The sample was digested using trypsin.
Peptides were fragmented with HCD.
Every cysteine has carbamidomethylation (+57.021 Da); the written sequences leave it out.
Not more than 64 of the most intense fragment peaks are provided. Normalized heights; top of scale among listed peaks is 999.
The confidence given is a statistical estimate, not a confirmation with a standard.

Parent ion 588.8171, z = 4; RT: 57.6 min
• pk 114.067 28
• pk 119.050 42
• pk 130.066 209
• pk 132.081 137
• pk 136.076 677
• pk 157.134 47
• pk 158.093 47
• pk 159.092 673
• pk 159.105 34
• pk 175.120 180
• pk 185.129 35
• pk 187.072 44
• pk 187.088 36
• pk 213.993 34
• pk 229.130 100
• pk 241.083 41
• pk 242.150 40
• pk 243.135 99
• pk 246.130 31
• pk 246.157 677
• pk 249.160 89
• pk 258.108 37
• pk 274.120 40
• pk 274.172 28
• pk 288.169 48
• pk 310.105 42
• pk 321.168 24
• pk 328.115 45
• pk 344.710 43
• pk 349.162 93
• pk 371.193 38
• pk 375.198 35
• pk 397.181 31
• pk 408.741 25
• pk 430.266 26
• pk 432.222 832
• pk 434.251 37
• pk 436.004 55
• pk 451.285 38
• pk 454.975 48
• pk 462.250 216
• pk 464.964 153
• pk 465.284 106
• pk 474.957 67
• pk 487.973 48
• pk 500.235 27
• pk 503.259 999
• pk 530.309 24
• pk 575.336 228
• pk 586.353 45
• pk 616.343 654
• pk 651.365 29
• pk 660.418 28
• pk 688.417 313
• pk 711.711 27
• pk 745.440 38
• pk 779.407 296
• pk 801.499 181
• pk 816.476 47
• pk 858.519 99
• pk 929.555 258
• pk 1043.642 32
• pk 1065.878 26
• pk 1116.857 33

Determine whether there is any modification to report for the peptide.
No modifications to list.

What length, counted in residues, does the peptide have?
Number of residues: 22.

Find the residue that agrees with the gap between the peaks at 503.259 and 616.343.
The match is leucine or isoleucine (L/I): gap 113.084, residue mass 113.084.

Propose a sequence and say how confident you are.
PGGHLLLIGALEESWYLAGEAR, very high

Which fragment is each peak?
136.076 immonium Y
157.134 internal-AL-CO
158.093 y1-NH3
159.092 immonium W
175.120 y1
185.129 internal-AL
187.072 internal-GE
229.130 y2-NH3
242.150 internal-IGA
243.135 internal-LE
246.157 y2
258.108 internal-AGE
274.120 internal-SW
288.169 b6++
321.168 a4
344.710 b7++
349.162 b4
371.193 internal-GALE
375.198 y3
432.222 y4
434.251 a5
462.250 b5
465.284 b10++
503.259 y5
575.336 b6
586.353 b12++
616.343 y6
660.418 a7
688.417 b7
779.407 y7
801.499 b8
858.519 b9
929.555 b10

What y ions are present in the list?
y1, y2, y3, y4, y5, y6 and y7.

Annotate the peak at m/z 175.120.
That peak, m/z 175.120, is y1: the last residue (R), charge 1+.